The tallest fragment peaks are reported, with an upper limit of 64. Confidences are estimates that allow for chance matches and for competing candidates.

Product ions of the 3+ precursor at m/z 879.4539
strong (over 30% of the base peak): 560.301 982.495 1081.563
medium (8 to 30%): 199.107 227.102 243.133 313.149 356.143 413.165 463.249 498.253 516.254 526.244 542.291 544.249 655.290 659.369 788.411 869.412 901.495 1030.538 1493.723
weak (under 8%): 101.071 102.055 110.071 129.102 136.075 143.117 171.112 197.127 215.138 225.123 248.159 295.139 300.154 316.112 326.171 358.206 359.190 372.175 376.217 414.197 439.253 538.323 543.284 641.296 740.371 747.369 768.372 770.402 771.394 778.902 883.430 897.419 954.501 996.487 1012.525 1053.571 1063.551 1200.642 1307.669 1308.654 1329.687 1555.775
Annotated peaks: y2+ at 248.159, y3+ at 376.217, y4+ at 463.249, y5+ at 560.301, y6+ at 659.369, y7+ at 788.411, y8+ at 901.495, y9+ at 1030.538, y11+ at 1200.642, y12+ at 1329.687, y14+ at 1555.775, b5+ at 544.249, b6+ at 641.296, b7+ at 740.371, b8+ at 869.412, b9+ at 982.495, b10+ at 1081.563, b12+ at 1307.669, b14+ at 1493.723, b14++ at 747.369, y3-H2O+ at 358.206, y3-NH3+ at 359.190, y5-H2O+ at 542.291, y7-H2O+ at 770.402, y9-H2O+ at 1012.525, b5-H2O+ at 526.244, b10-H2O+ at 1063.551, a2+ at 129.102, a5+ at 516.254, a9+ at 954.501, a10+ at 1053.571, internal GI-CO at 143.117, internal GI at 171.112, internal PV at 197.127, internal PE-CO at 199.107, internal EI-CO at 215.138, internal EI-H2O at 225.123, internal PE at 227.102, internal EI at 243.133, internal PSQ-H2O at 295.139, internal EGI at 300.154, internal PSQ at 313.149, internal EEG at 316.112, internal PVE at 326.171, internal PEE at 356.143, internal EIE at 372.175, internal PEEG at 413.165, internal PSQT at 414.197, internal PVEI at 439.253, internal PVEIV at 538.323, internal PEEGIE at 655.290, Imm-Q at 101.071, Imm-E at 102.055, Imm-H at 110.071, Imm-Y at 136.075
Putative peptide: VGYSHPVEIVPEEGIEIEVPSQTK
Certainty: confident, 99%
Formula: C118H186N28O40; Calculated monoisotopic mass: 2635.3381 Da; Share of listed intensity explained: 94%; Backbone bonds with an ion: 17 of 23; Peptide ends: one end was not made by the enzyme; Order taken from the database: V1-H5, P11-E12, T23-K24

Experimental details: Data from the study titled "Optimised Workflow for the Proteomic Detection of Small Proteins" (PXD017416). The sample under study is from Bacillus subtilis subsp. subtilis str. 168. Sample conditions: strain: 168 trp+; material: cells (intracellular proteins); extract: Lys-C digest; method: Q Exactive, HCD. How were the ions fragmented? By HCD.